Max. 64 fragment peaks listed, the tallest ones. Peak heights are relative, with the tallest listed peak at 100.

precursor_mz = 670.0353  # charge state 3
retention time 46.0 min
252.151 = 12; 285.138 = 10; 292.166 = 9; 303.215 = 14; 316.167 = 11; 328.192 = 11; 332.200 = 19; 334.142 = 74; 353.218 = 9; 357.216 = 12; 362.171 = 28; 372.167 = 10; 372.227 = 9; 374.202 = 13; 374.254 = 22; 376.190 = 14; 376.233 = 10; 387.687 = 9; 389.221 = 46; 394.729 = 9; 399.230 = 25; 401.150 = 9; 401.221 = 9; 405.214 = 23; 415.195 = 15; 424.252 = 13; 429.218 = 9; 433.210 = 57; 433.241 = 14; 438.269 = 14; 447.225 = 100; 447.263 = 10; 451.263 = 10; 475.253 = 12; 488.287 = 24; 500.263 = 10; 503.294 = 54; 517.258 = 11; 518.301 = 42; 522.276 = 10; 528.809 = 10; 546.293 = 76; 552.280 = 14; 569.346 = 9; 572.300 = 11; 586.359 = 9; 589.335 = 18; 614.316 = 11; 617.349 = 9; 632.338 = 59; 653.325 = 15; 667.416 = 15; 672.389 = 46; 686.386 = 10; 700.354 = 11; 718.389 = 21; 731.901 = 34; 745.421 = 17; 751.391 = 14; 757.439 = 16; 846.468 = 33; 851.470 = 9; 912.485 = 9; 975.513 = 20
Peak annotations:
303.215: y2 +KR
374.254: y3 +A
503.294: y4 +E
252.151: y4^2+
632.338: y5 +E
745.421: y6 +L
846.468: y7 +T
975.513: y8 +E
731.901: y12^2+
912.485: y15^2+ +FDV
332.200: b3 +LAF
447.225: b4 +D
546.293: b5 +V
429.218: b4-H2O
518.301: a5
334.142: AFD internal
357.216: KVE internal
362.171: FDV internal
389.221: PYK internal
433.210: AFDV internal
488.287: VPYK internal
Hits:
1) LAFDVPYKVETLEEAKR 0.99
Elemental formula: C92H146N22O28 | Error: +8.1 ppm | Matched intensity: 58% | Backbone bonds with an ion: 11 of 16 | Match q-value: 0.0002 | Measured neutral mass: 2007.084 Da | Residues whose order the peaks leave open: L1-A2, P6-V9, K16-R17

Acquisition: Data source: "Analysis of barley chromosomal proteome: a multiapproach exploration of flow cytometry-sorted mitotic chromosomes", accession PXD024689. This sample is of Hordeum vulgare origin. The protein sample was treated with trypsin for digestion. Instrument | maXis.